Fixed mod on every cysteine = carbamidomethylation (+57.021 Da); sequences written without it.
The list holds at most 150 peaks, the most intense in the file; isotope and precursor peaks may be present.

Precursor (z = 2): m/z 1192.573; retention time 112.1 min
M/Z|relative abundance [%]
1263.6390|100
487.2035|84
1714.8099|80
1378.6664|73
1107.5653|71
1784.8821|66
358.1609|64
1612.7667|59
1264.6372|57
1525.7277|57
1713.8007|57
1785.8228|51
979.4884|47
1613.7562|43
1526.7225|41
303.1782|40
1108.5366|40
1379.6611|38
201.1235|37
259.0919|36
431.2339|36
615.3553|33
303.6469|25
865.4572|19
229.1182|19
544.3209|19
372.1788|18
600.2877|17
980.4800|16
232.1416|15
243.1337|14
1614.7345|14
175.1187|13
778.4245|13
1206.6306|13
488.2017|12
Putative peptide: DLEEIATSFDGVQNSYALQAGR
Chance of being right: 99%
Modifications: none
Elemental formula: C102H158N28O38
Theoretical neutral mass: 2383.1292 Da
Share of listed intensity explained: 89%
Backbone bonds with an ion: 20 of 21
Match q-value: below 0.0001
From protein: Ribonuclease Y (rny, Q8DVK7)
Protein positions: 462-483
Neutral mass: 2383.131 Da
Fragment ions: 1263.6390 y12, 487.2035 b4, 1714.8099 y16 13C, 1378.6664 y13, 1107.5653 y10, 1784.8821 y17, 358.1609 b3, 1612.7667 y15, 1264.6372 y12 13C, 1525.7277 y14, 1713.8007 y16, 979.4884 y9, 1613.7562 y15 13C, 1526.7225 y14 13C, 303.1782 y3, 1379.6611 y13 13C, 201.1235 a2, 259.0919 int. EE, 431.2339 y4, 615.3553 y6, 865.4572 y8, 229.1182 b2, 544.3209 y5, 372.1788 int. LEE, 600.2877 b5, 232.1416 y2, 243.1337 int. LE, 175.1187 y1, 778.4245 y7, 1206.6306 y11

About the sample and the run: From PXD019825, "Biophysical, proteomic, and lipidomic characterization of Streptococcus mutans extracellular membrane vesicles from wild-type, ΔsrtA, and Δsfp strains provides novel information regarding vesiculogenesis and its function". Species of origin: Streptococcus mutans serotype C. Recorded for this sample: material: cytoplasmic membrane; medium: Terleckyj defined medium; genotype: sfp deletion. The peptides result from digestion with trypsin. The data come from Q Exactive HF.